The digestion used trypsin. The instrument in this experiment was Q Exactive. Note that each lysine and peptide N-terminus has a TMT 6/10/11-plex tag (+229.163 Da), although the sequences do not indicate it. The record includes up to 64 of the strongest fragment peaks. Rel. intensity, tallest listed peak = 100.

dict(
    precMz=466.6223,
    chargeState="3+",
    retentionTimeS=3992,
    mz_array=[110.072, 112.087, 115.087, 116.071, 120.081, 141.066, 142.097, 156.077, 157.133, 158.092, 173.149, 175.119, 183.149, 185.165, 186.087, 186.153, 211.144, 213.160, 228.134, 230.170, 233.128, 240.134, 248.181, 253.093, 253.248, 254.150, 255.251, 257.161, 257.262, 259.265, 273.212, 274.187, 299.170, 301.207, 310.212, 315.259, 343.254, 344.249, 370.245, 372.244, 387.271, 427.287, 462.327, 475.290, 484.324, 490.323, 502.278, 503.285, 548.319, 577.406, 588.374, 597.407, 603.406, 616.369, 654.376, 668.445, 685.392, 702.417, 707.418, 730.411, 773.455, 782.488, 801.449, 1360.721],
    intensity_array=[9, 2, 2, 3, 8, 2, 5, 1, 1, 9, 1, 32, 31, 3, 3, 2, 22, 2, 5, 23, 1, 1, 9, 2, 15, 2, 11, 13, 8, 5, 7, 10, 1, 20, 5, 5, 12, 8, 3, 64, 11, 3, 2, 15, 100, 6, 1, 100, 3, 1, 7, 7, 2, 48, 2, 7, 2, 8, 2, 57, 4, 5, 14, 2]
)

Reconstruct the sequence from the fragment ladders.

Since the precursor at m/z 466.6223 has charge 3+, its neutral mass is 1396.845 Da.

The y series goes from the C-terminus, and its starting value is water plus a proton (19.018):
y1 175.119: +156.101 = R
y2 274.187: +99.068 = V
y3 387.271: +113.084 = L/I
y4 484.324: +97.053 = P
y5 597.407: +113.083 = L/I
y6 668.445: +71.038 = A
y7 782.488: +114.043 = N
From the last y ion up to MH+: 615.36 = an unassigned stretch

The b series goes from the N-terminus, and its starting value is a proton (1.007):
b1 301.207: +300.200 = A with the terminal +229.16
b2 372.244: +71.037 = A
b3 503.285: +131.041 = M
b4 616.369: +113.084 = L/I
b5 730.411: +114.042 = N
b6 801.449: +71.038 = A

matched_peptide = AAMLNALPIVR; calculated_mass = 1396.843 Da. The masses do not tell L from I, so that choice is not read from the ladders.

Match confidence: very strong
Matched peaks: y1 = 175.119, y2 = 274.187, y3 = 387.271, y4 = 484.324, y5 = 597.407, y6 = 668.445, y7 = 782.488, b1 = 301.207, b2 = 372.244, b3 = 503.285, b4 = 616.369, b5 = 730.411, b6 = 801.449, y1-NH3 = 158.092, y2-NH3 = 257.161, y3-NH3 = 370.245, a1 = 273.212, a2 = 344.249, a3 = 475.290, a4 = 588.374, a5 = 702.417, a6 = 773.455, int LP-CO = 183.149, int IV-CO = 185.165, int NA = 186.087, int LP = 211.144, int IV = 213.160, int LN = 228.134, int LNA = 299.170, int PIV = 310.212, R-NH3 immonium = 112.087, tag ion = 230.170